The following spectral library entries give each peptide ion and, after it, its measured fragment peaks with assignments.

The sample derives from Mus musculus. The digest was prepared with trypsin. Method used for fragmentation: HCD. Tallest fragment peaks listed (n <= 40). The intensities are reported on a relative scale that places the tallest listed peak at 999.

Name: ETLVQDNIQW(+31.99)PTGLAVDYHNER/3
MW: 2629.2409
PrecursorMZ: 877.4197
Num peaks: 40
101.071 270 Imm-Q
102.055 139 a1+
110.071 179 Imm-H
120.081 357
129.102 341
136.076 161 Imm-Y
147.113 217
175.119 347 y1+
185.092 127
185.165 153
203.103 145 a2+
213.087 577 b2-H2O+
228.134 188 internal-VQ
230.077 179 internal-DN
231.097 398 b2+
244.093 164 internal-QD
308.161 178
326.171 715 b3-H2O+
343.161 132 internal-VQD
344.182 392 b3+
347.135 154 internal-QW(+31.99)
358.135 169 internal-QDN
397.245 154
425.239 144 b4-H2O+
426.199 153
504.194 174
555.264 230 y4+
663.329 217
686.336 343 b6+
718.326 539 y5+
833.353 480 y6+
850.885 155 y14-NH3++
932.422 323 y7+
1003.458 615 y8+
1116.543 167 y9+
1173.564 359 y10+
1274.618 160 y11+
1371.665 999 y12+
1572.712 171 y13-NH3+
1589.742 149 y13+
Conf.: 0.85

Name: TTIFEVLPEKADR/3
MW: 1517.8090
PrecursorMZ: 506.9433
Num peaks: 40
112.075 59
120.080 219 Imm-F
129.102 53
130.086 342
157.097 122
159.076 33
175.107 327 a2+
175.118 161 y1+
185.092 145 b2-H2O+
185.164 35
187.144 149 internal-TI-CO
201.123 177 internal-EV-CO
203.102 259 b2+
215.138 35 internal-TI
229.118 87 internal-EV
233.164 145 internal-IF-CO
249.123 123 internal-FE-CO
261.159 119 internal-IF
277.118 396 internal-FE
298.175 78 b3-H2O+
358.189 288 y6++
361.182 40 y3+
376.186 219 internal-FEV
390.201 122 internal-IFE
414.731 93 y7++
461.275 35
464.266 37 y8++
489.275 125 y4+
519.781 40 y9-H2O++
528.786 68 y9++
602.320 165 y10++
618.319 64 y5+
658.862 39 y11++
715.371 999 y6+
722.371 35
786.369 45
828.456 258 y7+
927.523 173 y8+
1056.565 143 y9+
1203.633 47 y10+
Conf.: 0.99

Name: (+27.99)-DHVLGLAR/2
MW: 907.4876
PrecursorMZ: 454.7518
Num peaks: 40
110.071 374 Imm-H
120.081 115
129.103 169
130.087 64
133.043 73
147.113 92
158.093 46 y1-NH3+
175.119 197 y1+
201.124 32
219.088 43
225.099 82
229.101 51
229.130 77 y2-NH3+
235.083 52
240.135 32
246.128 168
246.157 38 y2+
246.182 37
253.094 329 a2+
263.078 222 b2-H2O+
274.123 32
281.089 999 b2+
334.152 35
352.162 95 a3+
362.147 85 b3-H2O+
380.157 235 b3+
383.241 32 y7++
388.233 177
416.262 421 y4+
423.755 40
432.254 39
445.747 99 precursor-H2O++
464.288 35
487.770 38
512.320 43 y5-NH3+
529.347 974 y5+
550.263 43 b5+
628.415 493 y6+
735.405 83
863.501 43
Conf.: 0.85